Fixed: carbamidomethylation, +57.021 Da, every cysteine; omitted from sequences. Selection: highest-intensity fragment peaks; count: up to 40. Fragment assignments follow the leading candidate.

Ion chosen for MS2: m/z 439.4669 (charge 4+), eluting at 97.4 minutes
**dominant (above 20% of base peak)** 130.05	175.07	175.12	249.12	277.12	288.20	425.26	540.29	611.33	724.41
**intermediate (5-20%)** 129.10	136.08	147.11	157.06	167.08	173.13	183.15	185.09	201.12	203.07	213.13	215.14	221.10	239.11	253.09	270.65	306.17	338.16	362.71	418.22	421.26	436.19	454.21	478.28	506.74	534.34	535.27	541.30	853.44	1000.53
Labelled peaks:
175.12	y(1)
288.20	y(2)
425.26	y(3)
213.13	y(3) 2+
540.29	y(4)
270.65	y(4) 2+
611.33	y(5)
306.17	y(5) 2+
724.41	y(6)
362.71	y(6) 2+
853.44	y(7)
1000.53	y(8)
203.07	b(2)
418.22	y(7)-H2O 2+
175.07	a(2)
173.13	internal-TV-CO
201.12	internal-TV
221.10	internal-HT-H2O
239.11	internal-HT
249.12	internal-FE-CO
253.09	internal-DH
277.12	internal-FE
454.21	internal-SQHT
First choice: DSSQHTVFEIADHLR
Assignment confidence: firm
Precursor mass error: +0.1 ppm | Matched intensity: 74% | Precursor neutral mass: 1753.838 Da

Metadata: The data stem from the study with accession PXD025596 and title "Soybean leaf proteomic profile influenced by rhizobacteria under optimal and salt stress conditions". Derived from Glycine max. The sample: material: leaf; setting: growth chamber, vermiculite; time: 28 days after planting. Digestion was done with trypsin. Mass spectrometer used: Q Exactive HF.